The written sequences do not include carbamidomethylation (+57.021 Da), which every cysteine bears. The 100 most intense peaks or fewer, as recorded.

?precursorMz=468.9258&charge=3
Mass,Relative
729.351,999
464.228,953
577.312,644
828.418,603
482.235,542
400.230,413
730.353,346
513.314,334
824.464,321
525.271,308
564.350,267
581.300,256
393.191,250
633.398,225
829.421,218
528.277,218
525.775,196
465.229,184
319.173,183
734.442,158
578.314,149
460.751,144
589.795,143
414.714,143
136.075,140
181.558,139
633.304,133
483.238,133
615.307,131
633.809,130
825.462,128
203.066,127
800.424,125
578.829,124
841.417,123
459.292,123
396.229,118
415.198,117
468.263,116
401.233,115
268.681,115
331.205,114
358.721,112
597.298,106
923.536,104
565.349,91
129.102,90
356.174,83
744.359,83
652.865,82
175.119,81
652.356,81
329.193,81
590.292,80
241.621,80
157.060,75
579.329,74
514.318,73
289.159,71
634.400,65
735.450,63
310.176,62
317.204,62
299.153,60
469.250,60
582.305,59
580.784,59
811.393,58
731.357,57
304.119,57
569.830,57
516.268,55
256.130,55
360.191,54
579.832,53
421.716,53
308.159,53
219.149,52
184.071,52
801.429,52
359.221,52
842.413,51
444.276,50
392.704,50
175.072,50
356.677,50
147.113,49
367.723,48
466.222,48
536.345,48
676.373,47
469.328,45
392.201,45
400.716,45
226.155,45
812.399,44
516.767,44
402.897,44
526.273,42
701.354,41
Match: KPQPIPYVYGSR (high, 99%)
Modified residues: none | Formula: C66H101N17O17 | Share of listed intensity explained: 28% | Bonds covered: 7 of 11 | Measured neutral mass: 1403.756 Da
Peak assignments:
  136.075 imm Y
  175.119 y1+
  226.155 b2+
  241.621 y4++
  319.173 y3+
  331.205 b6++
  360.191 int PYV
  464.228 y4-H2O+
  465.229 y4-H2O+ M+1
  482.235 y4+
  483.238 y4+ M+1
  564.350 b5+
  565.349 b5+ M+1
  581.300 y5+
  582.305 y5+ M+1
  744.359 y6+
  824.464 b7+
  825.462 b7+ M+1
  841.417 y7+
  842.413 y7+ M+1
  923.536 b8+

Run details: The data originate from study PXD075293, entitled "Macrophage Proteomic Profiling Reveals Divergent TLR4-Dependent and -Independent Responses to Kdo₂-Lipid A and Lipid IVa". The sample originates from Mus musculus. Sample details: strain: immortalized bone-marrow-derived macrophages (iBMDM); material: cells; genotype: AOAH knockout; treatment: Pam3CSK4 priming then transfected Kdo2-lipid A (double stimulation); time: 6 h priming then 24 h transfection. The protease used was trypsin. Instrument: LTQ Orbitrap Elite; fragmentation: HCD.